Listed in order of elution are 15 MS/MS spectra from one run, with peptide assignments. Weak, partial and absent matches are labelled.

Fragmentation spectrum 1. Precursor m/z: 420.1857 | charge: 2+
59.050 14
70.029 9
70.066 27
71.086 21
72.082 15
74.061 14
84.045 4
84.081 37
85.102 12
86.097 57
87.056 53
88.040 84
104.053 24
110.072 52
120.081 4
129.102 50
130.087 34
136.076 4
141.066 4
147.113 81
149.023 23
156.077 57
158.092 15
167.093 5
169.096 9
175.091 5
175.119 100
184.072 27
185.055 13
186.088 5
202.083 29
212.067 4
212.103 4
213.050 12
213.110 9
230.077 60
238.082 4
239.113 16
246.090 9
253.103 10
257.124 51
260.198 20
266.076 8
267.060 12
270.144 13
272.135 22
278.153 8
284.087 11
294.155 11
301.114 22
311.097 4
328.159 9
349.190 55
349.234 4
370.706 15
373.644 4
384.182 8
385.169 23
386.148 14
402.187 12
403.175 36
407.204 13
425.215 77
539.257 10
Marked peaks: immonium P (70.066); immonium T (74.061); a1+ (87.056); immonium D (88.040); immonium H (110.072); y1+ (156.077); a2+ (202.083); b2-H2O+ (212.067); b2-NH3+ (213.050); y4++ (213.110); b2+ (230.077); y2-H2O+ (239.113); y2+ (257.124); int. PAT (270.144); b3-NH3+ (284.087); b3+ (301.114); y3+ (328.159); y4-H2O+ (407.204); y4+ (425.215); y5+ (539.257)
Likeliest peptide: NDANPATH
P(correct): 0.99
Chemical formula: C33H50N12O14 | Mass error: -0.1 ppm | Observed mass: 838.357 Da | Specificity: one end was not made by the enzyme

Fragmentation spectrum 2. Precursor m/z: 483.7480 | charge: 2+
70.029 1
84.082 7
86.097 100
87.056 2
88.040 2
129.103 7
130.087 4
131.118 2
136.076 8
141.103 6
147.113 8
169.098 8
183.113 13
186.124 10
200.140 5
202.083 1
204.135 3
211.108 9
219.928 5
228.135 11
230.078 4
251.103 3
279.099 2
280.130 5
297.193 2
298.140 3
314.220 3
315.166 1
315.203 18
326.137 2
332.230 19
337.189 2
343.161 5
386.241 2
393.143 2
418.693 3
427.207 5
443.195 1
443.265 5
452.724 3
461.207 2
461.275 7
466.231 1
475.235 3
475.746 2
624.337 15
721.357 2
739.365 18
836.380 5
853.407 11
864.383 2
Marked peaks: immonium K-NH3 (84.082); immonium L/I (86.097); immonium N (87.056); immonium D (88.040); y1-H2O+ (129.103); y1-NH3+ (130.087); immonium Y (136.076); y1+ (147.113); a2+ (200.140); int. ND-CO (202.083); b2-NH3+ (211.108); b2+ (228.135); int. ND (230.078); int. DY-CO (251.103); int. DY (279.099); y2-H2O+ (314.220); a3+ (315.166); y2-NH3+ (315.203); b3-NH3+ (326.137); y2+ (332.230); b3+ (343.161); int. NDY (393.143); y6-NH3++ (418.693); y6++ (427.207); y3-H2O+ (443.265); y3+ (461.275); parent-NH3++ (475.235); y4+ (624.337); y5-H2O+ (721.357); y5+ (739.365); y6-NH3+ (836.380); y6+ (853.407)
Likeliest peptide: LNDYEK[+57.0215]K
P(correct): 0.75
Runners-up: something unlisted (prob. 0.25)
Observed mass: 965.481 Da

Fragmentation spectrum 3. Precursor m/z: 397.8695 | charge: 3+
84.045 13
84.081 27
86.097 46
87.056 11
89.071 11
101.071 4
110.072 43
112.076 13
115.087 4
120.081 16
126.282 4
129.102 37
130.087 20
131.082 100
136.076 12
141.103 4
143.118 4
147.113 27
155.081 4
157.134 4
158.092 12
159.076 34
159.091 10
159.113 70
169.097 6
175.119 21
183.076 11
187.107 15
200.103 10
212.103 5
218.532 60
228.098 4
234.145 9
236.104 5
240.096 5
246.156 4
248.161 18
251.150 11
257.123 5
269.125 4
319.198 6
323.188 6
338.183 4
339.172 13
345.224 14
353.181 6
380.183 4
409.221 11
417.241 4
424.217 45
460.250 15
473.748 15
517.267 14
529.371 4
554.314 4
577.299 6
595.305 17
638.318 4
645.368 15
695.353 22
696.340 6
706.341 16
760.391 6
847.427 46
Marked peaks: a2+ (131.082); y1-NH3+ (158.092); b2+ (159.076); y1+ (175.119); b3-H2O+ (228.098); y2+ (246.156); y5++ (323.188); y3+ (345.224); y7++ (424.217); y4+ (460.250); y8++ (473.748); y9++ (517.267); y5+ (645.368); y6+ (760.391); y7+ (847.427)
Likeliest peptide: SASVSDK[+57.0215]DVAR
P(correct): 0.75
Runners-up: something unlisted (prob. 0.25)
Observed mass: 1190.587 Da

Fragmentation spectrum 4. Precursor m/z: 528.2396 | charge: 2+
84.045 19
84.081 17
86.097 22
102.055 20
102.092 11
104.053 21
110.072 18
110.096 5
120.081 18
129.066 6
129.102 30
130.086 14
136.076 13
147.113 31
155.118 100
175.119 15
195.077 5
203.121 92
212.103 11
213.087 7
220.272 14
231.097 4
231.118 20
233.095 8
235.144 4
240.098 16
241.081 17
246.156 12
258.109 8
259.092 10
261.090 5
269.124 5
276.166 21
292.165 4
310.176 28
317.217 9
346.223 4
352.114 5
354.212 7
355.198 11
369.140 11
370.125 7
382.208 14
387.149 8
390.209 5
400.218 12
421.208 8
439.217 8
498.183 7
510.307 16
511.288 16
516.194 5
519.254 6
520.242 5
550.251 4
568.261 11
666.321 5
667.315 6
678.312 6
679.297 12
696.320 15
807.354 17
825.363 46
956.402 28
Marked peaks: immonium E-H2O (84.045); immonium K-NH3 (84.081); immonium E (102.055); immonium M (104.053); y1-H2O+ (129.102); y1-NH3+ (130.086); immonium Y (136.076); y1+ (147.113); a2+ (203.121); b2+ (231.118); y2-H2O+ (292.165); y2+ (310.176); int. EQE-H2O (369.140); int. EQE (387.149); y3-H2O+ (421.208); y3+ (439.217); int. EQEE (516.194); y4-H2O+ (550.251); y4+ (568.261); y5-H2O+ (678.312); y5-NH3+ (679.297); y5+ (696.320); y6-H2O+ (807.354); y6+ (825.363); y7+ (956.402)
Likeliest peptide: VMEQEEYK
P(correct): 0.99
Chemical formula: C45H70N10O17S | Mass error: +0.5 ppm | Observed mass: 1054.465 Da | Specificity: one end was not made by the enzyme

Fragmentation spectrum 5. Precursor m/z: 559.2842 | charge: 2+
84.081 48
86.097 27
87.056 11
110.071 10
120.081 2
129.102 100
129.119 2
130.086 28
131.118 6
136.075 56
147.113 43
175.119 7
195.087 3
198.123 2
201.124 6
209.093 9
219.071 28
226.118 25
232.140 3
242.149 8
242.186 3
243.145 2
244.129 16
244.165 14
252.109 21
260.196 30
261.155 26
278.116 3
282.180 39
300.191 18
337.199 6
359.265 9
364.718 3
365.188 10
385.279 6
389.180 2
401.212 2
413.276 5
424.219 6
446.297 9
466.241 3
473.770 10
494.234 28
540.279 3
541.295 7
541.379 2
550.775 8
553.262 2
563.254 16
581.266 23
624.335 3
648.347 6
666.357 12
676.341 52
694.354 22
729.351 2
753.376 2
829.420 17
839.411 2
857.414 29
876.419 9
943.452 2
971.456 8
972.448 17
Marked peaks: immonium K-NH3 (84.081); immonium L/I (86.097); a1+ (87.056); immonium H (110.071); y1-H2O+ (129.102); y1-NH3+ (130.086); immonium Y (136.075); y1+ (147.113); int. SL (201.124); y2-H2O+ (243.145); y2-NH3+ (244.129); b2+ (252.109); y2+ (261.155); a3+ (337.199); y3+ (424.219); a4+ (466.241); b4+ (494.234); parent-NH3++ (550.775); b5-H2O+ (563.254); b5+ (581.266); y5+ (624.335); a6+ (666.357); b6-H2O+ (676.341); b6+ (694.354); y6+ (753.376); a7+ (829.420); b7+ (857.414); b8+ (971.456)
Likeliest peptide: [+57.0215]-GHIESLYNK
P(correct): 0.70
Runners-up: GH[+57.0215]IESLYNK (prob. 0.05); something unlisted (prob. 0.25)
Observed mass: 1116.554 Da

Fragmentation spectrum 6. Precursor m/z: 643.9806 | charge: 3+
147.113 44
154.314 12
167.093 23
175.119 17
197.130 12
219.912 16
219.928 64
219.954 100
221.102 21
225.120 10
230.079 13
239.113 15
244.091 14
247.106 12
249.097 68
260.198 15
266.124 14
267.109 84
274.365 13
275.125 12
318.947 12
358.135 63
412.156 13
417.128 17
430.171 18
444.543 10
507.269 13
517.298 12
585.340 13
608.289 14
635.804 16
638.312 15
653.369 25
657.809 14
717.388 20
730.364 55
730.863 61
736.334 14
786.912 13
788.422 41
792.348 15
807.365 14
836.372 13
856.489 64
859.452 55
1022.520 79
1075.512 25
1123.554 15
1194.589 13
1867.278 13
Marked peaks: y1+ (147.113); b2+ (230.079); y2+ (260.198); b3+ (358.135); int. QIHQ (507.269); b5+ (608.289); parent-NH3+++ (638.312); y5+ (653.369); y11++ (730.364); y11++ iso1 (730.863); b6+ (736.334); y12++ (786.912); b7+ (807.365); y8+ (1123.554); y9+ (1194.589)
Likeliest peptide: NDQIHQAEFH[+57.0215]HQQIK
P(correct): 0.55
Runners-up: NDQIHQAE[+57.0215]FHHQQIK (prob. 0.20); something unlisted (prob. 0.25)
Observed mass: 1928.920 Da

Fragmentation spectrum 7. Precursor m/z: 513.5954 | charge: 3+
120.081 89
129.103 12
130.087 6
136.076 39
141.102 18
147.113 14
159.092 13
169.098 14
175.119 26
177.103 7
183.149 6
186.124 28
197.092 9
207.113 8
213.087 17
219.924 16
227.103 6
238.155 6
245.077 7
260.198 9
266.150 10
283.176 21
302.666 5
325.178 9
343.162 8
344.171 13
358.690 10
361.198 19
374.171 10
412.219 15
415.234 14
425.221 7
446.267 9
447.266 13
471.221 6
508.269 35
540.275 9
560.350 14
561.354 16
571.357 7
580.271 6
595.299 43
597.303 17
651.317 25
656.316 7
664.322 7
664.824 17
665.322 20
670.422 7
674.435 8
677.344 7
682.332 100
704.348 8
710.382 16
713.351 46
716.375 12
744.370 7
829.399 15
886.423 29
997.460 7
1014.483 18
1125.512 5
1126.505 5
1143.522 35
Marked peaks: immonium F (120.081); immonium W (159.092); y1+ (175.119); a2+ (183.149); int. PK[+57.0215] (283.176); y2-NH3+ (344.171); y2+ (361.198); int. PK[+57.0215]E (412.219); y3+ (508.269); int. PK[+57.0215]EQ (540.275); y4+ (595.299); int. PK[+57.0215]EQG (597.303); y10-NH3++ (656.316); y5-H2O+ (664.322); y10++ (664.824); y10++ iso1 (665.322); y5+ (682.332); y11-H2O++ (704.348); b6+ (710.382); y11++ (713.351); int. PK[+57.0215]EQGF (744.370); y6+ (829.399); y7+ (886.423); y8-NH3+ (997.460); y8+ (1014.483); y9-H2O+ (1125.512); y9-NH3+ (1126.505); y9+ (1143.522)
Likeliest peptide: IPK[+57.0215]EQGFSSFWR
P(correct): 0.75
Runners-up: something unlisted (prob. 0.25)
Observed mass: 1537.764 Da

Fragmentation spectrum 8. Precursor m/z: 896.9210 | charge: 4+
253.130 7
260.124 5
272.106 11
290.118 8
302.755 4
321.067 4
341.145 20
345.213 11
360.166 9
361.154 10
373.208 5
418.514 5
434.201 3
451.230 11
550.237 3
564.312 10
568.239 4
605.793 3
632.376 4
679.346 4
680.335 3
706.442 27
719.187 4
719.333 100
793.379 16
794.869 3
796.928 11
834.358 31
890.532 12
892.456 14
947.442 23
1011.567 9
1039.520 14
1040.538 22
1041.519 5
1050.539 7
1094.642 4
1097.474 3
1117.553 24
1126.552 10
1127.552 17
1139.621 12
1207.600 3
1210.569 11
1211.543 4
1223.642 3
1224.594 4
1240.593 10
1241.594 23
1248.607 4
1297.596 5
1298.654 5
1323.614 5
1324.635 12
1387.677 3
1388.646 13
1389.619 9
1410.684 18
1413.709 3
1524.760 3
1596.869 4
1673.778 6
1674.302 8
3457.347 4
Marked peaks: int. PDQ (341.145); y7++ (360.166); b3+ (361.154); y4+ (434.201); y7+ (719.333); y15++ (794.869); y8+ (834.358); y9+ (947.442); y11+ (1117.553); y23-NH3++ (1240.593); y12+ (1248.607); b12+ (1297.596); b13+ (1410.684)
Likeliest peptide: SIC[+57.0215]C[+57.0215]PSSGVHIVLP[+15.9949]GYYSPDQMGLLDPSTSDGR at M+3
P(correct): 0.65
Runners-up: SIC[+57.0215]C[+57.0215]PSSGVHIVLPGYYSPDQM[+15.9949]GLLDPSTSDGR at M+3 (prob. 0.20)
Taxon: Drosophila melanogaster | Observed mass: 3583.655 Da (M+3 peak)

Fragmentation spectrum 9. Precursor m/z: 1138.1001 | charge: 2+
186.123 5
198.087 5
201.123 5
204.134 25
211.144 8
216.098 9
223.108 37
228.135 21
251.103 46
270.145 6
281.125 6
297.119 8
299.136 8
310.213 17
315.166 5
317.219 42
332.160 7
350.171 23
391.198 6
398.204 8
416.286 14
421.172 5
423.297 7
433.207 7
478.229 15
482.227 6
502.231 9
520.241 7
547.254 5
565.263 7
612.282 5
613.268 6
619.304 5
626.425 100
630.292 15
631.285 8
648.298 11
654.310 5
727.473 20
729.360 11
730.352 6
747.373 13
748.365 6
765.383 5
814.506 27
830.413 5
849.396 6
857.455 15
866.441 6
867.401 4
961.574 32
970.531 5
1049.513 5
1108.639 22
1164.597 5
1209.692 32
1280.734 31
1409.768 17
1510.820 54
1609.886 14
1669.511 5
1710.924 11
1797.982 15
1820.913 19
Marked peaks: y2-H2O+ (186.123); int. QS-H2O (198.087); int. TV (201.123); y2+ (204.134); int. PL (211.144); int. QS (216.098); a2+ (223.108); int. VQ (228.135); b2+ (251.103); int. PLV (310.213); int. VQS (315.166); y3+ (317.219); b3-H2O+ (332.160); b3+ (350.171); int. YVQ (391.198); y4+ (416.286); int. PLVL (423.297); int. FSTP (433.207); b4+ (478.229); b5-H2O+ (547.254); b5+ (565.263); y6+ (626.425); b6-H2O+ (648.298); y7+ (727.473); b7-H2O+ (747.373); b7+ (765.383); y8+ (814.506); b8-NH3+ (849.396); y9+ (961.574); y10+ (1108.639); y11+ (1209.692); y12+ (1280.734); y13+ (1409.768); y14+ (1510.820); y15+ (1609.886); y16+ (1710.924); y17+ (1797.982)
Likeliest peptide: SYVQSTVTEATFFSTPLVLGK
P(correct): 0.99
Chemical formula: C105H163N23O33 | Mass error: +3.2 ppm | Taxon: Drosophila melanogaster | Observed mass: 2274.186 Da | Specificity: one end was not made by the enzyme

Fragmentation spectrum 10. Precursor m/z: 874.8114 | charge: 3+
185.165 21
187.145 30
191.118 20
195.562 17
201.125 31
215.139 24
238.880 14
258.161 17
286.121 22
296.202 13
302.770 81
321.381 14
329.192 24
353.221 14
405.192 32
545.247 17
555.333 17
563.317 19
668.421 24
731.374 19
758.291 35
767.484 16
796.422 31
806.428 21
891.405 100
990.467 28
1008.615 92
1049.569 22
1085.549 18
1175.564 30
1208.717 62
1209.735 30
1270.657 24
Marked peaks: a2+ (191.118); b3+ (405.192); y5+ (555.333); y6+ (668.421); y7+ (767.484); y10+ (1008.615); y12+ (1208.717)
Likeliest peptide: FAWVTLTTNDTYSLGALVLAHSLK at M+1
P(correct): 0.85
Runners-up: something unlisted (prob. 0.15)
Chemical formula: C122H189N29O35 | Observed mass: 2621.412 Da (M+1 peak)

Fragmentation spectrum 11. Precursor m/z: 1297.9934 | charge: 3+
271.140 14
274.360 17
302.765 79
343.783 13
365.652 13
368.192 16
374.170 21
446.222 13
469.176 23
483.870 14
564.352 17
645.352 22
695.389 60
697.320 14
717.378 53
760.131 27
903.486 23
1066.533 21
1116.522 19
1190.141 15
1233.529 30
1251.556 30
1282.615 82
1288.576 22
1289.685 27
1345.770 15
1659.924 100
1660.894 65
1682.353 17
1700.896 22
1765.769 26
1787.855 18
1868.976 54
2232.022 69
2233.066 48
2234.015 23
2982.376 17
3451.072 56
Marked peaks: int. NGV (271.140); int. PNGV (368.192); int. PFE (374.170); b5+ (564.352); b12++ (645.352); b6+ (695.389); y6+ (717.378); y8+ (903.486); y9+ (1066.533); y19++ (1116.522); y11+ (1282.615); b12+ (1289.685); b16+ (1659.924); y15+ (1787.855); y19+ (2232.022)
Likeliest peptide: HTVLLMPNGVNLVTGIPFEAENYVSEYSVAQEELK at M+1
P(correct): 0.90
Chemical formula: C175H272N42O56S | Observed mass: 3890.958 Da (M+1 peak)

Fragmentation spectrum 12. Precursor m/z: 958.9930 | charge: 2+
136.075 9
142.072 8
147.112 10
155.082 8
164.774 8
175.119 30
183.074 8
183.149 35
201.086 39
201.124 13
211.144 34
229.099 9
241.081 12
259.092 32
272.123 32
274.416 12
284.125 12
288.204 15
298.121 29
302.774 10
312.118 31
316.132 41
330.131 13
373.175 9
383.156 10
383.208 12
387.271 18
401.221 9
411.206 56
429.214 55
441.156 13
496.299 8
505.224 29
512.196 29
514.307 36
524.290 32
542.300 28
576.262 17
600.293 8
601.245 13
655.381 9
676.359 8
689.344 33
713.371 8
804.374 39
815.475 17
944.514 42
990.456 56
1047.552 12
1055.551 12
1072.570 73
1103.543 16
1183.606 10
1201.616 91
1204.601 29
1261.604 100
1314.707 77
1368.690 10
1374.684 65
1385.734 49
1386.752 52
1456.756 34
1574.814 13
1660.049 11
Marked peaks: y1+ (147.112); a2+ (183.149); b2+ (211.144); int. PMS-H2O (298.121); int. PMS (316.132); y3-NH3+ (373.175); a4+ (401.221); b4-H2O+ (411.206); b4+ (429.214); y4+ (505.224); a5+ (514.307); b5-H2O+ (524.290); b5+ (542.300); y5+ (576.262); b6+ (655.381); y6+ (689.344); y7+ (804.374); y8+ (990.456); y9+ (1103.543); y10+ (1204.601); y11+ (1261.604); y12+ (1374.684); y14+ (1574.814)
Likeliest peptide: LPMSILGTIWDLADQDK at M+1
P(correct): 0.99
Chemical formula: C86H138N20O27S | Taxon: Drosophila melanogaster | Observed mass: 1915.971 Da (M+1 peak)

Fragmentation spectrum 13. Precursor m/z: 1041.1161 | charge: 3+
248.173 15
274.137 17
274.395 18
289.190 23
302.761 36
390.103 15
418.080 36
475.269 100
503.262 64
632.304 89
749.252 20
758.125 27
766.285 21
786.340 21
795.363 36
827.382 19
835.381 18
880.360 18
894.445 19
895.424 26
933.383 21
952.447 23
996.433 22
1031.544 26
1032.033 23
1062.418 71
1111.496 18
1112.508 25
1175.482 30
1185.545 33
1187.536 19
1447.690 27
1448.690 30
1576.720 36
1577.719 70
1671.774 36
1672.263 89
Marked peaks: b3+ (390.103); b6-NH3+ (749.252); b6+ (766.285); y6+ (786.340); y7+ (933.383); y8+ (1062.418); y9+ (1175.482)
Likeliest peptide: C[+57.0215]NDYNVLDTEYTVMNLIEM[+15.9949]GDYEFR at M+1
P(correct): 0.85
Runners-up: something unlisted (prob. 0.15)
Chemical formula: C134H198N32O48S3 | Taxon: Drosophila melanogaster | Observed mass: 3120.326 Da (M+1 peak)

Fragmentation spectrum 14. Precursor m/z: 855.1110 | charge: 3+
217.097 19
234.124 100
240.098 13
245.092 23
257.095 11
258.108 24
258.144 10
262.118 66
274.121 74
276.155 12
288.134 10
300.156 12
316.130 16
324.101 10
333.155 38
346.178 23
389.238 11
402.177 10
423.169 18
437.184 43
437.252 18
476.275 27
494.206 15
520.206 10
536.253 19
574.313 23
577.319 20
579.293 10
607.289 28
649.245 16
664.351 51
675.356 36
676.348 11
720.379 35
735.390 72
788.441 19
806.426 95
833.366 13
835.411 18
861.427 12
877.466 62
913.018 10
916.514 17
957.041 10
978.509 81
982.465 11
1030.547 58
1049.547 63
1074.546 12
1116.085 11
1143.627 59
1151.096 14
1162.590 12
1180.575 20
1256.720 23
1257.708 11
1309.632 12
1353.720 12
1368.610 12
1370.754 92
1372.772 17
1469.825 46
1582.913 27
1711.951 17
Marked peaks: a2+ (234.124); b2-NH3+ (245.092); b2+ (262.118); b3-NH3+ (316.130); b3+ (333.155); b4-H2O+ (402.177); y3+ (437.252); y4+ (574.313); y5+ (675.356); y6+ (788.441); b8-H2O+ (833.366); y15++ (913.018); y7+ (916.514); y8+ (1030.547); y9+ (1143.627); y20++ (1151.096); y10+ (1256.720); y11-NH3+ (1353.720); y11+ (1370.754); y12+ (1469.825); y13+ (1582.913); y14+ (1711.951)
Likeliest peptide: NFASAC[+57.0215]SLELVNIINQLTHYVR at M+1
P(correct): 0.99
Chemical formula: C113H180N32O34S | Observed mass: 2562.311 Da (M+1 peak)

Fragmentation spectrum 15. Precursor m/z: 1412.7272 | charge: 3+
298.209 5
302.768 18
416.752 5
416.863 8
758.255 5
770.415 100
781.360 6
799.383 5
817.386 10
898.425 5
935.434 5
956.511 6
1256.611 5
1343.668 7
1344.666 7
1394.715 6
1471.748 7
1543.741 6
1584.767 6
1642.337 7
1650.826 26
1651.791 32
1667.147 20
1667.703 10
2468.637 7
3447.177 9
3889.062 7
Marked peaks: y6+ (770.415); b8-H2O+ (817.386); y8+ (956.511); y11+ (1256.611); y12+ (1343.668); y12+ iso1 (1344.666); y14+ (1584.767); y30-NH3++ (1642.337); y30++ (1650.826)
Likeliest peptide: TVSTVESMVPPLQEIQNGLAQLGQELQSGQDSVPQEQLR at M+2
P(correct): 0.60
Runners-up: something unlisted (prob. 0.40)
Observed mass: 4235.160 Da (M+2 peak)

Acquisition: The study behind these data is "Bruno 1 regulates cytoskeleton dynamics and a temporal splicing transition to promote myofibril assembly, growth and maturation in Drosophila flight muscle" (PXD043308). Species sampled: Drosophila melanogaster. Sample details: material: flight muscle. The digest was prepared with trypsin. The measurements used Q Exactive HF as the mass spectrometer and HCD for fragmentation.